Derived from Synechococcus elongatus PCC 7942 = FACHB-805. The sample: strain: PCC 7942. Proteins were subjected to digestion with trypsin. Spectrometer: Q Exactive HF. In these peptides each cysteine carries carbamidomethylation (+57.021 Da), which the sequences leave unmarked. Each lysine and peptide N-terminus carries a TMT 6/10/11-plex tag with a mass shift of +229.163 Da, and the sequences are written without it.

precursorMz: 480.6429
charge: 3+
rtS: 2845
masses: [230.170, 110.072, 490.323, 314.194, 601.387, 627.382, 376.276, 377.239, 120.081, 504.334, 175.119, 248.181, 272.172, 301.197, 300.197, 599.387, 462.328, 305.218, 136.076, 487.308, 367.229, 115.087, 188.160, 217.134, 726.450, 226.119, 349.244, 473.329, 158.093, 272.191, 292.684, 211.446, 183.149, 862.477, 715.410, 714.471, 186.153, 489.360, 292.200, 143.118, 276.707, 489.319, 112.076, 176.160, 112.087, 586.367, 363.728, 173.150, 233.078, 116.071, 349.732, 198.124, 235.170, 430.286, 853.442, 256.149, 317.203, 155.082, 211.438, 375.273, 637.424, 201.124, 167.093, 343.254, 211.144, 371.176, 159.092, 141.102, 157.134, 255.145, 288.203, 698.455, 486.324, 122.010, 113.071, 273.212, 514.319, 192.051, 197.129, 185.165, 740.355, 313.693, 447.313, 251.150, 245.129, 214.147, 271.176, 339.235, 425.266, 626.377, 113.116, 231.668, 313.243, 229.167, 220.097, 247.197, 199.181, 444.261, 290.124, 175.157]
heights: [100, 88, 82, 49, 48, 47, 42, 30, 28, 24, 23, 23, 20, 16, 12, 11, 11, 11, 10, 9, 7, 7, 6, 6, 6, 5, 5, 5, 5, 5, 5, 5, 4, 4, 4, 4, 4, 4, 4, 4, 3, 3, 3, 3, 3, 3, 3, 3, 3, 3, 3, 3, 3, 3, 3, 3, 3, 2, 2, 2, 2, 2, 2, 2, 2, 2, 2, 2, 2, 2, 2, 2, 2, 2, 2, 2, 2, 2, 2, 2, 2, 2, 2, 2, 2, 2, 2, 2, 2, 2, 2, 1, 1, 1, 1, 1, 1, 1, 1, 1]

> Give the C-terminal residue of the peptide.
K, that is, lysine.

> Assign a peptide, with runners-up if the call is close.
FIHVLPQK
Confidence: 0.99

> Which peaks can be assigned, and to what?
110.072 immonium H; 120.081 immonium F; 183.149 internal LP-CO; 198.124 internal PQ-CO; 211.144 internal LP; 226.119 internal PQ; 230.170 cleaved tag; 251.150 internal IH; 292.684 y_3-NH3++; 301.197 y_3++; 314.194 b_3++; 349.244 a_1; 363.728 b_4++; 376.276 y_1; 377.239 b_1; 462.328 a_2; 486.324 y_2-H2O; 487.308 y_2-NH3; 490.323 b_2; 504.334 y_2; 599.387 a_3; 601.387 y_3; 627.382 b_3; 698.455 a_4; 714.471 y_4; 726.450 b_4

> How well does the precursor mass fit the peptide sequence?
Since the calculated m/z is 480.6428, the error works out to +0.2 ppm.

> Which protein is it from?
DUF1997 domain-containing protein (Synpcc7942_0072, Q31S65), residues 165 to 172.

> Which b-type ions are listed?
b1, b2, b3 and b4.

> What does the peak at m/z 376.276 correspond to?
The ion at m/z 376.276 is y_1, corresponding to the last residue (K), charge 1+.